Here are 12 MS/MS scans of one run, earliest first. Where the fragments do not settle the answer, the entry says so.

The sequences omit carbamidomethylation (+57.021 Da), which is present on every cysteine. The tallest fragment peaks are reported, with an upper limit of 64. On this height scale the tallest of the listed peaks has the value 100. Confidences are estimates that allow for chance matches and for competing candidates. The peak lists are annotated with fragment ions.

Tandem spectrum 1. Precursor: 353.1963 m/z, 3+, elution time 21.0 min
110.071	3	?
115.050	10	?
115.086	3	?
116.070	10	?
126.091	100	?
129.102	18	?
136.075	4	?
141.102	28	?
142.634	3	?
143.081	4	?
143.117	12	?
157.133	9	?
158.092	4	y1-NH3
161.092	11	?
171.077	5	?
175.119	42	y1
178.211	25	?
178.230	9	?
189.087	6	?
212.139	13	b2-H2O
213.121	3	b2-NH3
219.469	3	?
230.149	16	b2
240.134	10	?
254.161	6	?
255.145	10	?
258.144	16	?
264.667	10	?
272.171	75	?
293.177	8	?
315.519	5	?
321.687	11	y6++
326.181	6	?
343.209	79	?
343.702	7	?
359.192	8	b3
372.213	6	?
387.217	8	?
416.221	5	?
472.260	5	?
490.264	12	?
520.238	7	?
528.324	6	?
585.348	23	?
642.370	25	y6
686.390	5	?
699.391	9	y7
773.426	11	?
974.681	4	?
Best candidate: TKEGKGPNAR (85%); else TKEGKGNPAR (5%)
Molecular formula: C43H76N16O15 | Cleavages seen: 4 of 9 | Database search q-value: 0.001 | Organism: Homo sapiens | Neutral mass: 1056.567 Da

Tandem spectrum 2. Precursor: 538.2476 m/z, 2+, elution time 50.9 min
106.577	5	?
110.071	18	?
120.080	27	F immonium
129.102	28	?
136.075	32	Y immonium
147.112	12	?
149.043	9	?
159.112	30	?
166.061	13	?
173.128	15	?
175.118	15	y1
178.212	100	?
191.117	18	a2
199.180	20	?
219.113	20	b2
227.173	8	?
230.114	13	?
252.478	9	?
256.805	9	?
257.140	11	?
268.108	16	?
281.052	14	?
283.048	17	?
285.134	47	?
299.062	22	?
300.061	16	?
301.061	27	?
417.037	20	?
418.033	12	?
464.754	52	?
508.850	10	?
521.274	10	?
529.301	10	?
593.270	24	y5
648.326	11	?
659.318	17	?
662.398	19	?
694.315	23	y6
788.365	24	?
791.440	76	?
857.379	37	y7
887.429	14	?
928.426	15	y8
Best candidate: FAYTGTEMR (99%)
Molecular formula: C47H70N12O15S | Cleavages seen: 5 of 8 | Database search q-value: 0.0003 | Organism: Homo sapiens | Neutral mass: 1074.481 Da

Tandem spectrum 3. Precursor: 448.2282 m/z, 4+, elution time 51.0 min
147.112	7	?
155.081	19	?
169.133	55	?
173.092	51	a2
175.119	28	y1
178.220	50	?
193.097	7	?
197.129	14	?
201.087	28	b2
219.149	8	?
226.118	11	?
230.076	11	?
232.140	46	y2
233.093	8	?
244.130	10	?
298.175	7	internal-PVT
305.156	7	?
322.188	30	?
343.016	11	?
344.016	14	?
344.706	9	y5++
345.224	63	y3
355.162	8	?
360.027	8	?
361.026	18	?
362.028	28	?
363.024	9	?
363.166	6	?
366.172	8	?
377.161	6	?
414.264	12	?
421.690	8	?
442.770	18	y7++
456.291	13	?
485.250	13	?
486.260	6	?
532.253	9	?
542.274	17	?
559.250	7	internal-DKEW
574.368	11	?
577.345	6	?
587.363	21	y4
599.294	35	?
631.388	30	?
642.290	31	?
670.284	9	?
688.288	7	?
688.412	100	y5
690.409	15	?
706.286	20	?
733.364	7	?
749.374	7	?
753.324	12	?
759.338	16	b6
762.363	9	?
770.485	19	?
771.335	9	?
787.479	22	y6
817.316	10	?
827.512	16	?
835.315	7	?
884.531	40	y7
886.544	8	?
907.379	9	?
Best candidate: AEDKEWM(ox)PVTK(gg)LGR (99%)
Molecular formula: C77H124N22O25S | Cleavages seen: 9 of 13 | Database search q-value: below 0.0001 | Organism: Homo sapiens | Neutral mass: 1788.884 Da

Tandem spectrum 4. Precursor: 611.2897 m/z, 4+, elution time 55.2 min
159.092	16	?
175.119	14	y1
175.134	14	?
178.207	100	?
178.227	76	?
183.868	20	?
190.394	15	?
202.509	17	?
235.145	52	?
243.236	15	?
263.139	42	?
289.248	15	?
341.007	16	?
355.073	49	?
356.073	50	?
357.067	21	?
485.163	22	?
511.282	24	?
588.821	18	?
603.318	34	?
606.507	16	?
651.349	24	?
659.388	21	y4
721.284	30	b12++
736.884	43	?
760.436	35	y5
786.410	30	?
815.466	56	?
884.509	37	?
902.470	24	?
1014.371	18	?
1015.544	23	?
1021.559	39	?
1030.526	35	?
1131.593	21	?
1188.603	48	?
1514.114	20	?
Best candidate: FHM(ox)DSETHDPIDLQTK(gg)ELR (60%); else other (40%)
Neutral mass: 2441.130 Da

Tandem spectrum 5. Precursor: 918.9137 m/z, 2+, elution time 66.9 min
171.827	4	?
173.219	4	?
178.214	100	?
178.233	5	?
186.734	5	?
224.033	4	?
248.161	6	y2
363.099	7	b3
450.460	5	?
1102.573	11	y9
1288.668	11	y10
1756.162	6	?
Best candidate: CDSWWAK(gg)DSPLETK (90%)
Molecular formula: C80H117N21O27S | Cleavages seen: 4 of 13 | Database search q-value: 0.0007 | Organism: Homo sapiens | Neutral mass: 1835.813 Da

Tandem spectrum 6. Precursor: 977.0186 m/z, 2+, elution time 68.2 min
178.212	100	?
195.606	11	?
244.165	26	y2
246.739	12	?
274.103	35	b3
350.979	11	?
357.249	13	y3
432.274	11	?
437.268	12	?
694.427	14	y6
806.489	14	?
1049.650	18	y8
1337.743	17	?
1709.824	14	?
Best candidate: TGDVEDSTVLK(gg)SLHLPK (90%)
Molecular formula: C84H141N23O30 | Cleavages seen: 5 of 16 | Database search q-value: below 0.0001 | Organism: Homo sapiens | Neutral mass: 1952.023 Da

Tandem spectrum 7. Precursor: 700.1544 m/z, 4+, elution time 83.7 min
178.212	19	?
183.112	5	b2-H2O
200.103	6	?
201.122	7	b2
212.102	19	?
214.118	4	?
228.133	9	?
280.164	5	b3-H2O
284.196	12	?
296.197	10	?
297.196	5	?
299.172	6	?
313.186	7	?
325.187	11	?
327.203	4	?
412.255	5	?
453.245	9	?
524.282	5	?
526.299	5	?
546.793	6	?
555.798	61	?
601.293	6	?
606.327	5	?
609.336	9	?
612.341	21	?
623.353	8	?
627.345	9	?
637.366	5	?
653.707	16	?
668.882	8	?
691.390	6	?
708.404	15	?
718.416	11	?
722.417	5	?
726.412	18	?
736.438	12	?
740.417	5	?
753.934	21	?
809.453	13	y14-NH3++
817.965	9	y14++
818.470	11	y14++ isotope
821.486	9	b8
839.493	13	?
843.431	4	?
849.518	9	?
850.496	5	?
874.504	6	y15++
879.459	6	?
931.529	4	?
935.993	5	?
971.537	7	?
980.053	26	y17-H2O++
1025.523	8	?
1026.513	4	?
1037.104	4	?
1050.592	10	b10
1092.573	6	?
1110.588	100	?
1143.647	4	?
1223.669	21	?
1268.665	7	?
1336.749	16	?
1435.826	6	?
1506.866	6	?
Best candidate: SLPQPKLGTQLPSWLLAPASRPQRR (60%); else other (40%)
Neutral mass: 2796.588 Da

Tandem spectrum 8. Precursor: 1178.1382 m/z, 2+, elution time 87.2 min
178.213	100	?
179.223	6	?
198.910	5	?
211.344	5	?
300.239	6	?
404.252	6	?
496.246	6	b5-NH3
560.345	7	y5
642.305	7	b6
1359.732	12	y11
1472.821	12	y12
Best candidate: AALQEELQLCK(gg)GLVQALQTK (60%); else other (40%)
Neutral mass: 2354.262 Da

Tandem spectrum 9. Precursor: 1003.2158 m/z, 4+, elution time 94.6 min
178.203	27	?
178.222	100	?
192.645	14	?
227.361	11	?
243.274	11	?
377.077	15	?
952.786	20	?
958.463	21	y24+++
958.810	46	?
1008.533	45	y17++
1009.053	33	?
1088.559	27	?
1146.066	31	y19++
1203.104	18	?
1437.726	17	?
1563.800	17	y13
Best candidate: GFTDADNTWEPEENLDCPELIEAFLNSQKAGK(gg)EK (30%); else GFTDADNTWEPEENLDCPELIEAFLNSQK(gg)AGKEK (25%); else other (45%)
Neutral mass: 4008.834 Da

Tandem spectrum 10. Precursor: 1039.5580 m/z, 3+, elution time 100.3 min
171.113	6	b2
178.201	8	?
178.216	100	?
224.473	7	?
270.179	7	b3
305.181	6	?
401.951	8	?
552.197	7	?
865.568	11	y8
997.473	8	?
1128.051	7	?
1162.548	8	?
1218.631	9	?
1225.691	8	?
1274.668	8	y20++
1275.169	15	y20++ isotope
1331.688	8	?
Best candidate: VAVWILEK(gg)YYHDFPVYNPALLNLPK (40%); else VAVWILEKYYHDFPVYNPALLNLPK(gg) (20%); else other (40%)
Neutral mass: 3115.652 Da

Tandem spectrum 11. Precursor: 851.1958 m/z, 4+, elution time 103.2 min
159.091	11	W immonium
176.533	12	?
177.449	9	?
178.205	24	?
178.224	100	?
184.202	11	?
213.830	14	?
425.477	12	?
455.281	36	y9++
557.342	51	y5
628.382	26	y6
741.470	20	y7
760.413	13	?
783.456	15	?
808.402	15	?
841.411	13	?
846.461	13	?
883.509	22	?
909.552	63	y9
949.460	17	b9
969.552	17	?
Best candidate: AHAAVWNAQEAQADFAK(gg)VLELDPALAPVVSR (60%); else other (40%)
Neutral mass: 3400.754 Da

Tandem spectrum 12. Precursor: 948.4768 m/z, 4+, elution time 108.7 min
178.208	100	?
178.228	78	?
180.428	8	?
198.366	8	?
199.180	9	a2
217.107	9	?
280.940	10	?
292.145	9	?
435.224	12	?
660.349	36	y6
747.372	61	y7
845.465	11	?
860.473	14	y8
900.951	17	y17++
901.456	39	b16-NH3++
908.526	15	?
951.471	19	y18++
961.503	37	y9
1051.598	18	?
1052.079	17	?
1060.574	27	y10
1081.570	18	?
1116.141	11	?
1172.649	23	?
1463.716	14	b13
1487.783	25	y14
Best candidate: ILSSK(gg)MGMEAVMALLEATPDTPACVVTLSGNQSVR (90%)
Molecular formula: C159H272N44O54S4 | Cleavages seen: 9 of 34 | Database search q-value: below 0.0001 | Organism: Homo sapiens | Neutral mass: 3789.878 Da

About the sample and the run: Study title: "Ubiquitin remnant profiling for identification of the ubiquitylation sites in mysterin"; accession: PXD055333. organism=Homo sapiens. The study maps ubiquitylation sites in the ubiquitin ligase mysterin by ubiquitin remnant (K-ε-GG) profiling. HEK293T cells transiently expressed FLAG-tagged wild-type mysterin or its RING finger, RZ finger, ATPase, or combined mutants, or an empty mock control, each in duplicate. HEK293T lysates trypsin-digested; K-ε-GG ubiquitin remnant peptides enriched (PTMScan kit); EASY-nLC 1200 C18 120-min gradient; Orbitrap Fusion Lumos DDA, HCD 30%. Sample conditions: strain: HEK293T; material: cells; genotype: mysterin RING finger and ATPase mutant (H4014N/K2426A/K2775A) overexpression; extract: K-ε-GG ubiquitin remnant peptide enrichment. The proteins had been digested by trypsin. Fragmentation: HCD; instrument: Orbitrap Fusion Lumos.